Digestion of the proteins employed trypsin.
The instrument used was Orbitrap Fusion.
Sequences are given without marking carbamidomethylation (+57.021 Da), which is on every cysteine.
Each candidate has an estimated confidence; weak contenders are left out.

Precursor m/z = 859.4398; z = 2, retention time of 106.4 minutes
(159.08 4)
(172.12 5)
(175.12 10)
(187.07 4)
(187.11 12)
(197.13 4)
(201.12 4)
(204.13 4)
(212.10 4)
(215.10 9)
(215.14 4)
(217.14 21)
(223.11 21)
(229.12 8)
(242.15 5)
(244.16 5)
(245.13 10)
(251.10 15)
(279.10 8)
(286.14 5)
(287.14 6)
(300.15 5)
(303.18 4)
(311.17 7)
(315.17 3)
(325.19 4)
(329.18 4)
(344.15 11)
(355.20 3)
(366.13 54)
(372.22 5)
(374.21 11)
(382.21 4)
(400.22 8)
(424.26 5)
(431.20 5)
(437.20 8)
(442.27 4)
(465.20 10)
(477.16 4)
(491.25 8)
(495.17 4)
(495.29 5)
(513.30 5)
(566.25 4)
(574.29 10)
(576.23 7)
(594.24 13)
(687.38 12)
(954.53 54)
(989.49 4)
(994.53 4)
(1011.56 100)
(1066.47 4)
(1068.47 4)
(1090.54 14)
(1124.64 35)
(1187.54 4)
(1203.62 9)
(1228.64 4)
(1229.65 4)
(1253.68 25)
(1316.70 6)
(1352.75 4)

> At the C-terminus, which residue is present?
Arginine, i.e. R.

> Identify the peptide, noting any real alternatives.
SYDVEIGPGLIAEAGAR
Match confidence: high

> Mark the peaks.
175.12 y_1
187.11 internal DV-CO
201.12 internal VE-CO
212.10 internal GPG
215.10 internal DV
223.11 a_2
229.12 internal VE
251.10 b_2
279.10 internal YD
300.15 internal EIG
303.18 y_3
325.19 internal IGPG
344.15 internal DVE
366.13 b_3
374.21 y_4
437.20 a_4
465.20 b_4
566.25 a_5
574.29 y_6
576.23 b_5-H2O
594.24 b_5
687.38 y_7
954.53 y_10
994.53 y_11-NH3
1011.56 y_11
1124.64 y_12
1253.68 y_13
1352.75 y_14

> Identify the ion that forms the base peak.
For m/z 1011.56, the assignment is y_11: the last 11 residues (GPGLIAEAGAR), charge 1+.

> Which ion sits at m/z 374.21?
m/z: 374.21 | Ion: y_4 | Description: the last 4 residues (AGAR), charge 1+

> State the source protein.
3-dehydroquinate synthase (aroB, Q5LSX9, Ruegeria pomeroyi), residues 13 to 29.

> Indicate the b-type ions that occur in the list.
b2, b3, b4 and b5.